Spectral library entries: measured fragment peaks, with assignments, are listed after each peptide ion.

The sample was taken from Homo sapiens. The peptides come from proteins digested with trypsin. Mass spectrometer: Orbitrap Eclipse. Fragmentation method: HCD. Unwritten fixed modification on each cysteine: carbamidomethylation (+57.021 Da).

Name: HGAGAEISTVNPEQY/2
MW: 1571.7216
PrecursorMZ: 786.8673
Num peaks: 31
136.076 10 Imm-Y
184.964 9
199.107 14 int. PE-CO
227.103 33 int. PE
229.027 41
232.078 9
244.129 20
247.108 16
279.616 8
292.129 41 y2-H2O
293.114 38 y2-NH3
310.139 23 y2
355.161 60 int. PEQ
519.207 14 y4-NH3
523.226 30 b6
536.235 41 y4
636.309 38 b7
650.278 12 y5
723.330 16 b8
806.388 20 b9-H2O
824.394 22 b9
864.856 11
905.455 26 b10-H2O
923.453 35 b10
1009.502 14 a11
1019.490 21 b11-H2O
1037.498 100 b11
1100.270 11
1235.584 10
1263.621 18
1422.171 11
Confidence in the match: high, 99%

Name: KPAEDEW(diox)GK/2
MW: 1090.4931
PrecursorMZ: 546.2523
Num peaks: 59
129.102 76 y1-H2O
129.114 8
130.086 9 y1-NH3
141.102 10 int. PA-CO
147.113 18 y1
165.139 5
169.098 15 int. PA
174.055 7
175.119 5
183.055 9
186.123 8 y2-H2O
187.108 4 y2-NH3
201.066 7
204.134 20 y2
226.155 16 b2
229.030 11
241.061 5
242.111 4
258.087 5
262.153 6
279.181 8 b3-H2O
297.191 5 b3
298.138 9 int. PAE
387.168 6
404.187 4
405.175 7 y3-NH3
413.166 17 int. PAED
422.203 12 y3
426.235 6 b4
429.221 5
473.203 6 b8++
482.208 30 y8++
514.218 6
528.735 6
529.236 6
533.232 9 y4-H2O
535.015 4
537.251 16 precursor-H2O++
537.742 29 precursor-NH3++
541.253 9
542.208 14 int. PAEDE
551.246 12 y4
559.233 7
648.266 8 y5-H2O
666.272 18 y5
670.301 23 b6
687.331 13
760.282 7 int. PAEDEW(diox)
777.306 8 y6-H2O
795.317 22 y6
826.360 8
836.352 10
848.342 14 y7-H2O
866.353 46 y7
888.386 6
927.393 6 b8-H2O
945.393 42 b8
962.402 6
963.406 100 y8
Confidence in the match: fairly high, 90%

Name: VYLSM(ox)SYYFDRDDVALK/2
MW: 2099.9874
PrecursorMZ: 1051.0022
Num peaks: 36
129.102 28 y1-H2O
130.086 24 y1-NH3
136.076 35 Imm-Y
147.113 50 y1
158.231 12
161.532 11
229.015 25
235.143 53 a2
260.197 30 y2
263.139 95 b2
331.234 30 y3
411.588 14
430.303 32 y4
440.551 14
485.400 12
767.725 15
788.376 14
795.200 11
816.443 18 y7
831.392 13
836.350 24 b13++
887.936 18 y15-CH4SO++
919.939 18 y15++
969.461 16
1019.000 100 precursor-CH4SO++
1078.549 22 y9
1241.608 32 y10
1404.669 25 y11
1491.730 35 y12
1492.712 20
1574.751 15 y13-CH4SO
1607.706 19 b13-CH4SO
1611.941 14
1661.778 41 y14-CH4SO
1725.791 21 y14
1777.830 28
Confidence in the match: high, 99%

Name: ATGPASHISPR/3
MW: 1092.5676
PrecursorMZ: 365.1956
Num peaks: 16
127.087 44
129.102 55
145.097 61 a2
229.019 45
346.055 32
356.230 32
359.208 41 y3
384.214 31 y7++
421.259 34
432.738 79 y8++
461.249 100 y9++
472.289 34 y4
565.484 29
609.353 80 y5
612.287 45
696.378 48 y6
Confidence in the match: high, 99%

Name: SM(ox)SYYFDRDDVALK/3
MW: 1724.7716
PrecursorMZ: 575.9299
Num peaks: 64
120.081 36 Imm-F
129.102 47 y1-H2O
130.086 36 y1-NH3
136.040 26
136.076 40 Imm-Y
143.082 24
147.077 14
147.113 63 y1
154.050 73
155.070 54
171.077 36 b2-CH4SO
173.128 25
182.129 29
183.113 46
185.165 25
200.038 14
200.139 60
201.123 29
223.108 16
228.134 14
229.029 47
229.117 17
235.075 22 b2
258.111 15
260.197 28 y2
298.142 14
303.146 54
331.231 14 y3
430.304 13 y4
474.254 14
493.741 12
523.234 18
539.777 17 y9++
554.598 20 precursor-CH4SO+++
567.269 70
590.260 16
610.266 24
616.742 21
621.316 25 y10++
665.871 13
702.843 29 y11++
707.274 19
718.415 12
724.300 73
737.360 15 y12-H2O++
746.362 73 y12++
748.364 12
751.360 11
754.368 12
759.350 15
809.401 15
831.400 35
837.380 22
906.417 13
924.420 100
938.451 21
1062.423 33
1078.550 16 y9
1145.494 13
1161.487 19
1232.530 28
1241.601 12 y10
1345.615 13
1730.674 11
Confidence in the match: high, 99%